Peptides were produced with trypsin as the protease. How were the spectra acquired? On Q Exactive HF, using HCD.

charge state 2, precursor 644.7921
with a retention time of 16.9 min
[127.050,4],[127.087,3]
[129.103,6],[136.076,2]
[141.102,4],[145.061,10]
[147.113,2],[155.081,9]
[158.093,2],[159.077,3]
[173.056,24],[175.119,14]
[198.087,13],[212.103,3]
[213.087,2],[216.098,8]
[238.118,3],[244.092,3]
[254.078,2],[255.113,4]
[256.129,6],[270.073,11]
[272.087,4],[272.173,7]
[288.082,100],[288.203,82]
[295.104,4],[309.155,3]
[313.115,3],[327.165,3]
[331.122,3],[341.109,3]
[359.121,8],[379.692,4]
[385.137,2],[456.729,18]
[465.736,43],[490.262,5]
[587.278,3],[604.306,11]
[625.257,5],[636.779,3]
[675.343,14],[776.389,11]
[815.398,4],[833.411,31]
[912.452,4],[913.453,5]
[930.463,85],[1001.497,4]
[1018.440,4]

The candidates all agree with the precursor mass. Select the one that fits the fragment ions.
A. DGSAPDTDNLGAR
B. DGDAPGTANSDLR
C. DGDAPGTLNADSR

B, which is DGDAPGTANSDLR.

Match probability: 99%
Explained peaks:
288.08 → b3
930.46 → y9
288.20 → y2
465.74 → y9++
833.41 → y8
173.06 → b2
456.73 → y9-H2O++
175.12 → y1
675.34 → y6
604.31 → y5
270.07 → b3-H2O
776.39 → y7
145.06 → a2
155.08 → int. PG
359.12 → b4
256.13 → int. PGT
490.26 → y4
1001.50 → y10
379.69 → y7-H2O++
912.45 → y9-H2O
815.40 → y8-H2O
341.11 → b4-H2O
244.09 → int. GDA
587.28 → y12++
327.17 → int. APGT
159.08 → int. GT
238.12 → int. PGT-H2O
127.09 → int. PG-CO
331.12 → a4
158.09 → y1-NH3